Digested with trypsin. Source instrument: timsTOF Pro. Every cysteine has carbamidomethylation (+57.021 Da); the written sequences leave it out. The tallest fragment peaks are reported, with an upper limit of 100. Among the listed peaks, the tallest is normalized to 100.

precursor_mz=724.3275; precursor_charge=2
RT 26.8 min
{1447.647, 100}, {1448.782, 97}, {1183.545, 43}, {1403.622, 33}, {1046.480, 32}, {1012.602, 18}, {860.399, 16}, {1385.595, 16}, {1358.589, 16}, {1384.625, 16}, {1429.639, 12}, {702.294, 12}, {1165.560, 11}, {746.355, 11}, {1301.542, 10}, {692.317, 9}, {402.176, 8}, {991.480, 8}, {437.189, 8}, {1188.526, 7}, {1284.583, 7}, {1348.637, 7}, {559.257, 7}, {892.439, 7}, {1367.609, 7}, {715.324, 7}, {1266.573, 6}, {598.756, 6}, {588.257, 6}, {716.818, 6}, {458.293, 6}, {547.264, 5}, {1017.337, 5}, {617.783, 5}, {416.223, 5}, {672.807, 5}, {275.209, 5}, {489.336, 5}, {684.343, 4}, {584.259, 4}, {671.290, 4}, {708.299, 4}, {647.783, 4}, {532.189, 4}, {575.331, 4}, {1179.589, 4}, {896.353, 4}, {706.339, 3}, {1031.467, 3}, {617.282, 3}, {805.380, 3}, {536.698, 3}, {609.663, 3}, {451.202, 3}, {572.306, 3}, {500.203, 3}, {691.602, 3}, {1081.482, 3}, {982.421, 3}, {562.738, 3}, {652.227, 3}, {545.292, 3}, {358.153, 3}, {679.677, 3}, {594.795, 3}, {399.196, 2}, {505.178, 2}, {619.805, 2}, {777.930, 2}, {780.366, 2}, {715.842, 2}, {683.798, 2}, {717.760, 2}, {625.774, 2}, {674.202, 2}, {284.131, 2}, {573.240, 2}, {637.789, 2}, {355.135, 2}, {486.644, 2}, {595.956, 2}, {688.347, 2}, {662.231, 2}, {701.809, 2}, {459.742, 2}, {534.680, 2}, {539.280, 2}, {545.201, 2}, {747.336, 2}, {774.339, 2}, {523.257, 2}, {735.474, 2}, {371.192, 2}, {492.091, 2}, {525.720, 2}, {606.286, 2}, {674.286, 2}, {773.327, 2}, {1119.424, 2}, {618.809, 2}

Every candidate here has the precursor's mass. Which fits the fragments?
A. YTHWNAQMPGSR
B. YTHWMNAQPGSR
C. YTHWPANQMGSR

Answer A: YTHWNAQMPGSR. Tally of matched b and y ions: 12 for A, 7 for B and 7 for C.

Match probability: 99%
Peak identities: [(399.20, "y4-NH3"), (402.18, "b3"), (416.22, "y4"), (451.20, "b7++"), (547.26, "y5"), (588.26, "b4"), (702.29, "b5"), (715.32, "prec-H2O++"), (746.36, "y7"), (773.33, "b6"), (860.40, "y8"), (1046.48, "y9"), (1183.55, "y10"), (1266.57, "y11-H2O"), (1284.58, "y11"), (1447.65, "prec")]